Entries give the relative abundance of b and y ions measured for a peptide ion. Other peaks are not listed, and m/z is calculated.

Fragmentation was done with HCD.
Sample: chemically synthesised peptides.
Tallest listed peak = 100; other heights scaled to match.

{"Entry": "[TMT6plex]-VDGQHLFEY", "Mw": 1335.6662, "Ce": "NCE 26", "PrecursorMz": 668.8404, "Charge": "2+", "mz_values": [182.081, 311.124, 383.706, 440.248, 444.266, 458.192, 501.287, 513.782, 571.276, 578.303, 629.346, 708.335, 766.405, 879.489, 893.415, 1026.557], "intensity_values": [1.0, 2.0, 88.0, 78.0, 6.0, 6.0, 2.0, 51.0, 1.0, 100.0, 30.0, 4.0, 33.0, 23.0, 2.0, 3.0], "ion": ["y1", "y2", "b5 2+", "b6 2+", "b2", "y3", "b3", "b7 2+", "y4", "b8 2+", "b4", "y5", "b5", "b6", "y7", "b7"]}

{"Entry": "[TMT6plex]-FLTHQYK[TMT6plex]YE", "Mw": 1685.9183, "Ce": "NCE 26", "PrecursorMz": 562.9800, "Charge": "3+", "mz_values": [148.060, 311.124, 364.718, 377.239, 416.226, 428.748, 480.255, 490.323, 510.279, 548.785], "intensity_values": [10.0, 9.0, 40.0, 11.0, 3.0, 100.0, 6.0, 22.0, 14.0, 11.0], "ion": ["y1", "y2", "b4 2+", "b1", "y4 2+", "b5 2+", "y5 2+", "b2", "b6 2+", "y6 2+"]}

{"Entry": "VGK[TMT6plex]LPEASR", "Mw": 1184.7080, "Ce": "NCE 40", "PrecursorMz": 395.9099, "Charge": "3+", "mz_values": [157.097, 175.119, 257.681, 262.151, 280.145, 333.188, 462.231, 514.355, 543.827, 559.283, 627.439, 672.367], "intensity_values": [30.0, 78.0, 5.0, 8.0, 13.0, 54.0, 46.0, 95.0, 9.0, 100.0, 4.0, 3.0], "ion": ["b2", "y1", "b3 2+", "y2", "y5 2+", "y3", "y4", "b3", "y8 2+", "y5", "b4", "y6"]}